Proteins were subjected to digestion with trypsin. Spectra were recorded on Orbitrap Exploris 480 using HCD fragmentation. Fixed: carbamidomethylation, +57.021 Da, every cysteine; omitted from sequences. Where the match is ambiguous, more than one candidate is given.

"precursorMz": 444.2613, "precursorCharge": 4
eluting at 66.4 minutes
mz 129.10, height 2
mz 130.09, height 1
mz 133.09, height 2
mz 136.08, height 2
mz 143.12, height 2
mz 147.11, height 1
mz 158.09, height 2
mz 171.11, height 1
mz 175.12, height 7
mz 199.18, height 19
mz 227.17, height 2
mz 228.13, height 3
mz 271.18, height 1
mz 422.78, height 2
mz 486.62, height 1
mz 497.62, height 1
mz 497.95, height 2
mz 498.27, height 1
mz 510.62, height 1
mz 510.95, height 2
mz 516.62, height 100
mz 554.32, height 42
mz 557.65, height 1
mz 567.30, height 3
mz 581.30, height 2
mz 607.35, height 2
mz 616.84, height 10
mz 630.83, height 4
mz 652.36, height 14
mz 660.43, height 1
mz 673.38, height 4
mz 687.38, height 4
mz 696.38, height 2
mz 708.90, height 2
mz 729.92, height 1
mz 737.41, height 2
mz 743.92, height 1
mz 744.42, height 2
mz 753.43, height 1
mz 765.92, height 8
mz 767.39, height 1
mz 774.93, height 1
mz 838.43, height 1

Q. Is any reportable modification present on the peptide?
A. No, nothing to report.

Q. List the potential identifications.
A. LIGGLAVRRACYGVLR
Estimated probability: 0.85
Alternatives: LLGGLAVRRACYGVLR (prob. 0.15)

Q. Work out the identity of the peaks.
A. Y immonium at 136.08, int IG-CO at 143.12, y1-NH3 at 158.09, int IG at 171.11, y1 at 175.12, a2 at 199.18, b2 at 227.17, int IGG at 228.13, y2-NH3 at 271.18, y13+++ at 497.62, y13+++ isotope at 497.95, y14+++ at 516.62, y15+++ at 554.32, y9-NH3++ at 567.30, y5 at 607.35, y10-NH3++ at 616.84, y11-NH3++ at 652.36, y12-NH3++ at 708.90, y13-NH3++ at 737.41, b14++ at 743.92, b14++ isotope at 744.42, y14-NH3++ at 765.92, y6 at 767.39, y7 at 838.43

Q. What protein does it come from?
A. 40S ribosomal protein S3 (LOC113506500, A0A7E5WWC3), residues 110 to 125; number of other genes with the same peptide: 1.